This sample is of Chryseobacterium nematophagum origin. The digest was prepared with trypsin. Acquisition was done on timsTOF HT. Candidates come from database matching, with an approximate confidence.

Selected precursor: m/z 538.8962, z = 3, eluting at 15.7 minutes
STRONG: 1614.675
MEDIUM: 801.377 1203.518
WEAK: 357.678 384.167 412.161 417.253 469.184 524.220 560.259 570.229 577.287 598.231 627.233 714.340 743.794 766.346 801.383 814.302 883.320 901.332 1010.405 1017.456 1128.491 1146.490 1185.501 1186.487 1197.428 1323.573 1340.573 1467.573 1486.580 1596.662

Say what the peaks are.
- y3, 417.253
- y4, 577.287
- y5, 714.340
- y5++, 357.678
- y6, 801.377
- y8, 1017.456
- y9, 1146.490
- y10, 1203.518
- y11, 1340.573
- b3, 412.161
- b4, 469.184
- b5, 598.231
- b7, 814.302
- b8, 901.332
- y4-NH3, 560.259
- y9-H2O, 1128.491
- y10-H2O, 1185.501
- y10-NH3, 1186.487
- b8-H2O, 883.320
- a3, 384.167
- a5, 570.229
- precursor, 1614.675

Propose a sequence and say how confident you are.
  [-17.0265]-QYHGETDSHC[+57.0215]NRK (secure)

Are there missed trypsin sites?
1, located after R12.

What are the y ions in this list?
y3, y4, y5, y6, y8, y9, y10 and y11.

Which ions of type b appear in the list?
b3, b4, b5, b7 and b8.